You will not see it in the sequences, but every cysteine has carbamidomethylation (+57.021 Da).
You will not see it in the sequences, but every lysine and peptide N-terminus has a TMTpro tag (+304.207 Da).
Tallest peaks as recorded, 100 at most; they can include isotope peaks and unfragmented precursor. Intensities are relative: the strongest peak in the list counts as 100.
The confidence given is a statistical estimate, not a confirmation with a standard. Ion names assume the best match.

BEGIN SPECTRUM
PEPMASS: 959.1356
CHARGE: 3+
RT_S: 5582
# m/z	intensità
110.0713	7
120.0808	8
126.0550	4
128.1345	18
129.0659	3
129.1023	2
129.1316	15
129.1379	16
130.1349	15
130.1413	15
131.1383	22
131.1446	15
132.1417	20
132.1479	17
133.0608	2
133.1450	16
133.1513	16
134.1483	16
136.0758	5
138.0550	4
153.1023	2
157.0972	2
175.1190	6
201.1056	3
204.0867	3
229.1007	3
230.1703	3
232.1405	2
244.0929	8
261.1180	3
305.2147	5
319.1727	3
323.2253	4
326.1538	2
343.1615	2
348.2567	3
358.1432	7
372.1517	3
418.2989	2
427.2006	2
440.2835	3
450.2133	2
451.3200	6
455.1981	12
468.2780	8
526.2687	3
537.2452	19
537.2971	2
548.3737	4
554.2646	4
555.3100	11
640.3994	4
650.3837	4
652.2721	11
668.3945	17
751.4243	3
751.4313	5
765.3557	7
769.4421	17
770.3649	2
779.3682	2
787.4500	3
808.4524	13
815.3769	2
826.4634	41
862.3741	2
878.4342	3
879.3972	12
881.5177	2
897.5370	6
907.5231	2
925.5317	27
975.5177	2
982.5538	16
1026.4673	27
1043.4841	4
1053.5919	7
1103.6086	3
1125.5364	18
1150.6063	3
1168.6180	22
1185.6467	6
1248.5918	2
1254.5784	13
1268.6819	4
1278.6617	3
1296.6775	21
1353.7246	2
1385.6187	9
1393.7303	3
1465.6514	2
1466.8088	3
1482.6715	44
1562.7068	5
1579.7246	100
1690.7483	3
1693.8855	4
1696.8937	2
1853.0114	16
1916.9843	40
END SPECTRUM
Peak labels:
* 120.0808 = immonium F
* 128.1345 = tag reporter
* 129.0659 = GA internal
* 129.1023 = GV-CO internal
* 129.1316 = tag reporter
* 129.1379 = tag reporter
* 130.1349 = tag reporter
* 130.1413 = tag reporter
* 131.1383 = tag reporter
* 131.1446 = tag reporter
* 132.1417 = tag reporter
* 132.1479 = tag reporter
* 133.1450 = tag reporter
* 133.1513 = tag reporter
* 134.1483 = tag reporter
* 136.0758 = immonium Y
* 157.0972 = GV internal
* 175.1190 = y1
* 201.1056 = PM-CO internal
* 229.1007 = PM internal
* 232.1405 = y2
* 244.0929 = DQ internal
* 305.2147 = cleaved tag
* 319.1727 = y3
* 326.1538 = PPM internal
* 343.1615 = NID internal
* 358.1432 = PME internal
* 372.1517 = GADQ internal
* 440.2835 = a1
* 450.2133 = y4
* 455.1981 = PPME internal
* 468.2780 = b1
* 537.2452 = y5
* 537.2971 = b2-H2O
* 554.2646 = y10-H2O++
* 555.3100 = b2
* 640.3994 = a3
* 650.3837 = b3-H2O
* 652.2721 = y6
* 668.3945 = b3
* 751.4313 = b4-H2O
* 765.3557 = y7
* 769.4421 = b4
* 808.4524 = b5-H2O
* 826.4634 = b5
* 862.3741 = y8-NH3
* 879.3972 = y8
* 897.5370 = a6
* 907.5231 = b6-H2O
* 925.5317 = b6
* 982.5538 = b7
* 1026.4673 = y9
* 1053.5919 = b8
* 1125.5364 = y10
* 1150.6063 = b9-H2O
* 1168.6180 = b9
* 1254.5784 = y11
* 1268.6819 = a10
* 1278.6617 = b10-H2O
* 1296.6775 = b10
* 1385.6187 = y12
* 1393.7303 = b11
* 1465.6514 = y13-NH3
* 1482.6715 = y13
* 1562.7068 = y14-NH3
* 1579.7246 = y14
* 1690.7483 = y15-NH3
Proposed peptide: YSITGVGADQPPMEVFNIDSMSGR, very high
Modifications: only the fixed ones; Chemical formula: C118[13C]7H196N30[15N]2O41S2; Theoretical neutral mass: 2874.3853 Da; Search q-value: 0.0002; Precursor neutral mass: 2874.385 Da; Order taken from the database: none

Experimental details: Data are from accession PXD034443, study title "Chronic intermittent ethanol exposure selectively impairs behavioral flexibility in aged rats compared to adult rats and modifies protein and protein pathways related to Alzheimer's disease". organism=Rattus norvegicus. Experimental condition: material: hippocampus; time: aged (70 weeks old at start); tmt mix: ethanol gavage and water gavage rats; fraction: 1. Proteins were proteolysed with trypsin. Instrument | Q Exactive HF.